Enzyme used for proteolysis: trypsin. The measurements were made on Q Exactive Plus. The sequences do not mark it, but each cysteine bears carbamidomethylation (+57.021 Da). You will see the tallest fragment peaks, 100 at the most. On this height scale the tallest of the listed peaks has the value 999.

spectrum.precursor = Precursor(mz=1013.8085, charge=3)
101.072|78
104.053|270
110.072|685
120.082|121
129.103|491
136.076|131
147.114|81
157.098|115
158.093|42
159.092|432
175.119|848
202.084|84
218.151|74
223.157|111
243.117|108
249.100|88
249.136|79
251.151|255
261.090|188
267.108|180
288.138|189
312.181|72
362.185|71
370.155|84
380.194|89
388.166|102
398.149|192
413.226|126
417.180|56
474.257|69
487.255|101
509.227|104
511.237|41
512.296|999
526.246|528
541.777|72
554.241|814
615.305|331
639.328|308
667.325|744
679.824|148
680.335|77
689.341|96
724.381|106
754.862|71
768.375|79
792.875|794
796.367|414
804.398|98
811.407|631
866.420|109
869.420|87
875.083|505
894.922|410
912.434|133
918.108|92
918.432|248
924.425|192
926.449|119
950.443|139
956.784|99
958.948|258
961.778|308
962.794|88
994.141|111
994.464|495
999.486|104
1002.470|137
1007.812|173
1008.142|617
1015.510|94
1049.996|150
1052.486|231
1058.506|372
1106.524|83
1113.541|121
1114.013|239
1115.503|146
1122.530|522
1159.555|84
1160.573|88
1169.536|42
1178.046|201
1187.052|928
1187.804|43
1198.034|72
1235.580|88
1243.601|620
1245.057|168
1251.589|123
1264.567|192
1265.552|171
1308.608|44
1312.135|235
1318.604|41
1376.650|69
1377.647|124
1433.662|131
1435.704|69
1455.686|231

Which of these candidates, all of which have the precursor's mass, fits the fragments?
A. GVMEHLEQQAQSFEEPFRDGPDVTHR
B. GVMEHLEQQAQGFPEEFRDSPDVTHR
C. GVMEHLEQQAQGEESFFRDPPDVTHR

B; GVMEHLEQQAQGFPEEFRDSPDVTHR. Count of matched b and y ions: 24 for A, 33 for B and 26 for C.

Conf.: secure, 99%
Assignments:
101.07 → Imm-Q
104.05 → Imm-M
110.07 → Imm-H
120.08 → Imm-F
129.10 → a2
157.10 → b2
158.09 → y1-NH3
175.12 → y1
223.16 → int. HL-CO
249.10 → int. EH-H2O
251.15 → int. HL
261.09 → int. ME
267.11 → int. EH
288.14 → b3
312.18 → y2
362.19 → int. EHL-H2O
380.19 → int. EHL
398.15 → int. MEH
413.23 → y3
417.18 → b4
511.24 → int. MEHL
512.30 → y4
526.25 → a5
541.78 → y9++
554.24 → b5
615.31 → y10++
639.33 → a6
667.33 → b6
679.82 → y11++
724.38 → y6
768.38 → a7
792.88 → y13++
796.37 → b7
811.41 → y7
866.42 → y14++
894.92 → y15++
924.43 → b8
926.45 → y8
950.44 → y16-NH3++
958.95 → y16++
961.78 → y24+++
994.46 → y17++
1007.81 → p-H2O+++
1008.14 → p-NH3+++
1050.00 → y18-NH3++
1052.49 → b9
1058.51 → y18++
1113.54 → y19-H2O++
1114.01 → y19-NH3++
1122.53 → y19++
1178.05 → y20-H2O++
1187.05 → y20++
1198.03 → b21-H2O++
1243.60 → y21++
1251.59 → b11
1264.57 → b22++
1308.61 → b12
1312.14 → y22++
1376.65 → y23++
1433.66 → y24-NH3++
1455.69 → b13